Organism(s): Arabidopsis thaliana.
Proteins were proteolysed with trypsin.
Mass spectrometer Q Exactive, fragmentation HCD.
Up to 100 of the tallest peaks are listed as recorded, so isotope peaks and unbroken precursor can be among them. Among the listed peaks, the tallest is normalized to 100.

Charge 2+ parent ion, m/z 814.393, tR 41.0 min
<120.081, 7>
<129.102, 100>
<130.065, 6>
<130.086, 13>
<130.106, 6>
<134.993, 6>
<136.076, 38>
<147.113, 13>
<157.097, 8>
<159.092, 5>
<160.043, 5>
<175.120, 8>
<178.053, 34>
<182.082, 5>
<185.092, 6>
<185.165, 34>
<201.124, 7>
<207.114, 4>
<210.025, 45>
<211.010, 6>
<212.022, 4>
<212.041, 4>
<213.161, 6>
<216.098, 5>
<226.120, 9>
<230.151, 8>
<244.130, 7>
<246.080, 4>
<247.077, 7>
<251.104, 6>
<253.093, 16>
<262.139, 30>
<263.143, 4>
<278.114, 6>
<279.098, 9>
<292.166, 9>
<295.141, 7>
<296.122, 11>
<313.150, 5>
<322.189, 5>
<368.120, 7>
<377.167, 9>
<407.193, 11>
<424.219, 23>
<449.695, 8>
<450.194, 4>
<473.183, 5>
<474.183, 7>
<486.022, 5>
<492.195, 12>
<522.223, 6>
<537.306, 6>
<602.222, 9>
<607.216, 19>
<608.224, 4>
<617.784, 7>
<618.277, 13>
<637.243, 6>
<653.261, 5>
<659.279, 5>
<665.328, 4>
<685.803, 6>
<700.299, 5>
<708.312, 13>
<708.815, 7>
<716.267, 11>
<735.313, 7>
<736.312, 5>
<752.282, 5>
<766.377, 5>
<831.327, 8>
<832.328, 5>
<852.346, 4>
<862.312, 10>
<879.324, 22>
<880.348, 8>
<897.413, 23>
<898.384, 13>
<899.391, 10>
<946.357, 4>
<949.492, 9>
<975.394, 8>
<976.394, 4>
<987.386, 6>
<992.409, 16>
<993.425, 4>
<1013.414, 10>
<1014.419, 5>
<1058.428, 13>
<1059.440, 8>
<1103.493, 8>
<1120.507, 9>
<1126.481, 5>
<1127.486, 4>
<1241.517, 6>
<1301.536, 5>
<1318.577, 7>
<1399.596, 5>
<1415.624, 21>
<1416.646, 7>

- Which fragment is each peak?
  182.082 y1 +Y, 296.122 y2 +N, 424.219 y3 +K, 537.306 y4 +I, 1103.493 y8, 1318.577 y10 +SQ, 1415.624 y11 +P, 708.312 y11^2, 213.161 b2 +VI, 278.114 y2-H2O, 279.098 y2-NH3, 407.193 y3-NH3, 1301.536 y10-NH3, 185.165 a2, 136.076 immonium Y, 708.815 y11^2 13C

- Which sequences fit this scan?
  VIPSQC(cam)ENYIKNY [high, 99%]